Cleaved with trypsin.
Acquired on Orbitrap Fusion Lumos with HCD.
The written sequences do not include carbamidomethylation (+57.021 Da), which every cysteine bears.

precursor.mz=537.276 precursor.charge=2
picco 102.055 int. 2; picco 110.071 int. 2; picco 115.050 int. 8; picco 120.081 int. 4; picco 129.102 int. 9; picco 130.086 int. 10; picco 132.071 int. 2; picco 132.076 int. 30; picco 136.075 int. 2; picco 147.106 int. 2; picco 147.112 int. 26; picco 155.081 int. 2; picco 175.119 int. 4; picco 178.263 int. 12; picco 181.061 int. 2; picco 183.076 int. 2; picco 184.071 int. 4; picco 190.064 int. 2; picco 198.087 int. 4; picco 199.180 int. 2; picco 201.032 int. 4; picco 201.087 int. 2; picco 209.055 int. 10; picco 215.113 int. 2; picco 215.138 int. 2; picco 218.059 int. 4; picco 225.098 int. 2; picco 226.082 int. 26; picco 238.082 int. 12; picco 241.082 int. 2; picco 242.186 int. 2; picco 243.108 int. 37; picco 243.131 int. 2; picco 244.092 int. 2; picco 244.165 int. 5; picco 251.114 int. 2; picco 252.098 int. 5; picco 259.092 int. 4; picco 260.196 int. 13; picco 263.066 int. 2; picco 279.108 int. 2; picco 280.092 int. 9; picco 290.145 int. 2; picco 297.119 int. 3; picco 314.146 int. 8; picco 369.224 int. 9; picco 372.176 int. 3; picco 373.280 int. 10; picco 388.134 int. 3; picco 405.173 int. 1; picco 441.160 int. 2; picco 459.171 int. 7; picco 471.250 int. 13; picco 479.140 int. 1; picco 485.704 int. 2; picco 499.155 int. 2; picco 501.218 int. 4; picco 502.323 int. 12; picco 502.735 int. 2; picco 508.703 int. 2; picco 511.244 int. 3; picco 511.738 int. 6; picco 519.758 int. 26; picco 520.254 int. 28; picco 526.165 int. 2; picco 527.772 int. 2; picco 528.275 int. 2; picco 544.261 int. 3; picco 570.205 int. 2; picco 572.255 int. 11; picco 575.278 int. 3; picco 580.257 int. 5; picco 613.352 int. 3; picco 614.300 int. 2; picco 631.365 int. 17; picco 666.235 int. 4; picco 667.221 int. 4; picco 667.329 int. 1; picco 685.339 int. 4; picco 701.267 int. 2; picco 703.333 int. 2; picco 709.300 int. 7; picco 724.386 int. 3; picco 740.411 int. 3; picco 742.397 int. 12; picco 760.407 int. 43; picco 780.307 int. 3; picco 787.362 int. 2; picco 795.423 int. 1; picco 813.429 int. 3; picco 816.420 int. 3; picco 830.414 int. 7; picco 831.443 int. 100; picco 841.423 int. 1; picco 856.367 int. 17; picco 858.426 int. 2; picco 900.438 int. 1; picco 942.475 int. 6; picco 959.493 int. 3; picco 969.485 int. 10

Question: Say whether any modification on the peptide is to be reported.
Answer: None.

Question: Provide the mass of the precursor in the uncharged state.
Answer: A neutral mass of 1072.537 Da follows from (m/z − 1.00728) × 2.

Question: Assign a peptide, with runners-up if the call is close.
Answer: NQAEEELIK
Confidence in the match: 0.99

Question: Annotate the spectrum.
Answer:
| m/z | ion |
|---|---|
| 102.055 | immonium E |
| 129.102 | y1-H2O |
| 130.086 | y1-NH3 |
| 147.112 | y1 |
| 183.076 | int(AE-H2O) |
| 201.087 | int(AE) |
| 215.113 | a2 |
| 215.138 | int(EL-CO) |
| 225.098 | b2-H2O |
| 226.082 | b2-NH3 |
| 241.082 | int(EE-H2O) |
| 242.186 | y2-H2O |
| 243.108 | b2 |
| 243.131 | int(EL) |
| 259.092 | int(EE) |
| 260.196 | y2 |
| 297.119 | b3-NH3 |
| 314.146 | b3 |
| 372.176 | int(EEL) |
| 373.280 | y3 |
| 388.134 | int(EEE) |
| 459.171 | int(AEEE) |
| 471.250 | y8-H2O^2+ |
| 501.218 | int(EEEL) |
| 502.323 | y4 |
| 528.275 | precursor-H2O^2+ |
| 613.352 | y5-H2O |
| 631.365 | y5 |
| 701.267 | b6 |
| 742.397 | y6-H2O |
| 760.407 | y6 |
| 813.429 | y7-H2O |
| 831.443 | y7 |
| 942.475 | y8-NH3 |
| 959.493 | y8 |

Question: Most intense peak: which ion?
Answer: The ion observed at m/z 831.443 is y7. It represents the last 7 residues (AEEELIK), charge 1+.

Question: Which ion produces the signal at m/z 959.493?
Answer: At m/z 959.493 the ion is y8, which denotes the last 8 residues (QAEEELIK), charge 1+.